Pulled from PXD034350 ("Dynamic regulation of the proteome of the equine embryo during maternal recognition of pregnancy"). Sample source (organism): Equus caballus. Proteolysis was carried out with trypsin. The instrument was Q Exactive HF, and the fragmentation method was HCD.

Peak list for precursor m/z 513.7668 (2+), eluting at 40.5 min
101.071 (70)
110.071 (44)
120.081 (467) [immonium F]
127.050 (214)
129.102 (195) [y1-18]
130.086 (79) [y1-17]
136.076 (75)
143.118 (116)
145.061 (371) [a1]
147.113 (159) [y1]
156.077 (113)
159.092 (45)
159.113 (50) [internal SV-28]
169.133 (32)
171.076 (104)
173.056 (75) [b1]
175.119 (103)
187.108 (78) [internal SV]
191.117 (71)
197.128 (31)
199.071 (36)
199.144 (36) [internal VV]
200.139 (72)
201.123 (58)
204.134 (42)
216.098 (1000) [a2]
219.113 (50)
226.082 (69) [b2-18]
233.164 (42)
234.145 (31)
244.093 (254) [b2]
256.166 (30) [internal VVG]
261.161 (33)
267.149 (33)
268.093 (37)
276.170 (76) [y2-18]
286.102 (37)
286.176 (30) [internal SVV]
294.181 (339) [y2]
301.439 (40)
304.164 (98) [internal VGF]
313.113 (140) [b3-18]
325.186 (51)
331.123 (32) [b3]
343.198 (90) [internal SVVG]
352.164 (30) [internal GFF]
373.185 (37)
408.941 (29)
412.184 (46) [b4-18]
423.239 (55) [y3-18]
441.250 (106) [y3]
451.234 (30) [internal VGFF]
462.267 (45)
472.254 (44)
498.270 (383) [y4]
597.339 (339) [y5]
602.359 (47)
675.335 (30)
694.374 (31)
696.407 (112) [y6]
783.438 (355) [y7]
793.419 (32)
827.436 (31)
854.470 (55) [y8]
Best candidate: (cam)-DASVVGFFK, probability 50%; D(cam)ASVVGFFK, probability 40%
Too few site-determining ions to place the modification firmly.
Neutral mass: 1025.519 Da